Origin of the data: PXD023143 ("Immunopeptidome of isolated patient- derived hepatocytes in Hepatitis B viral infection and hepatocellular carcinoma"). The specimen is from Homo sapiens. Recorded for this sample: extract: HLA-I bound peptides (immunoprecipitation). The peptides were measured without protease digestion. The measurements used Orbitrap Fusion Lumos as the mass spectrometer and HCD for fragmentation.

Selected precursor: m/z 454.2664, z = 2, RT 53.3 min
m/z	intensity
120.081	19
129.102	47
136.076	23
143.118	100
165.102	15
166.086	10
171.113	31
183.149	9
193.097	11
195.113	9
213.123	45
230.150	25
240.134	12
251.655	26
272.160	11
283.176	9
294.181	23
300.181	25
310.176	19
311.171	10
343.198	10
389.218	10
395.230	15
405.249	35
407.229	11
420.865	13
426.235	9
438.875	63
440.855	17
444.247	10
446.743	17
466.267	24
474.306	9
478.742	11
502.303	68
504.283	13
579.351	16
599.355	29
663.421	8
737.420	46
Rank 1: AVSAIATKF
Certainty: 99%
Modifications: none
Precursor error: +0.9 ppm
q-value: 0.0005
Source protein: Ketimine reductase mu-crystallin (CRYM, Q14894)
Location: 122-130
Measured neutral mass: 906.518 Da
Residues the ladder does not order: A1-V2, S3-A4
Assigned peaks: {"a2": 143.118, "y7": 737.420, "b2": 171.113, "a3": 230.150, "y4": 466.267, "y2": 294.181, "imm F": 120.081, "y5": 579.351, "y3": 395.230, "b3-H2O": 240.134, "SAI internal": 272.160, "SAIA internal": 343.198, "b4-H2O": 311.171, "y1": 166.086}